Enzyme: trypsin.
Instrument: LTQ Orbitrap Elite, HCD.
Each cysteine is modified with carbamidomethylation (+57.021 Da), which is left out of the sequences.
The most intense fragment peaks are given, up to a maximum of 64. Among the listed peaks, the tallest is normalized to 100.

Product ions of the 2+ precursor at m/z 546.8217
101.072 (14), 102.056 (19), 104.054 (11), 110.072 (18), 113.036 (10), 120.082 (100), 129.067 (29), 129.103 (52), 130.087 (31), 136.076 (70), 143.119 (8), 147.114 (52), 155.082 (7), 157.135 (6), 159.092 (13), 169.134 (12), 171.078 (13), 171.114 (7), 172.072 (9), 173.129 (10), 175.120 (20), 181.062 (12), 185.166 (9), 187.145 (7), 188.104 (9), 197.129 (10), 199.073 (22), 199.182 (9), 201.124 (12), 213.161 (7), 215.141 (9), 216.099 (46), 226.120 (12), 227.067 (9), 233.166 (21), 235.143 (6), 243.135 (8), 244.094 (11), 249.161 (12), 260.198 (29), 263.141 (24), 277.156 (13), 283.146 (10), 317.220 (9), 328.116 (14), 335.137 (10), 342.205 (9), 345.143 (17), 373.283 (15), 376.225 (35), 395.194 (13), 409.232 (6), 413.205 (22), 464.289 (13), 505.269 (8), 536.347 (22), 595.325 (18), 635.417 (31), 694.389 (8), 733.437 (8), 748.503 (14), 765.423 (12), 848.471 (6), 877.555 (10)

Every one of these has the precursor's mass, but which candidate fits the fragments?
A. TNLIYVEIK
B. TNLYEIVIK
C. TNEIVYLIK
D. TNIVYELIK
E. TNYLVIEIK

The answer is C, TNEIVYLIK. The counts of b and y ions that match are 4 for A, 4 for B, 8 for C, 5 for D and 4 for E.

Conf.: 0.99
Fragment matches:
* 147.114 = y(1)
* 260.198 = y(2)
* 373.283 = y(3)
* 536.347 = y(4)
* 635.417 = y(5)
* 748.503 = y(6)
* 216.099 = b(2)
* 345.143 = b(3)
* 129.103 = y(1)-H2O
* 130.087 = y(1)-NH3
* 199.073 = b(2)-NH3
* 328.116 = b(3)-NH3
* 188.104 = a(2)
* 342.205 = internal EIV
* 376.225 = internal IVY
* 505.269 = internal EIVY
* 102.056 = E immonium
* 136.076 = Y immonium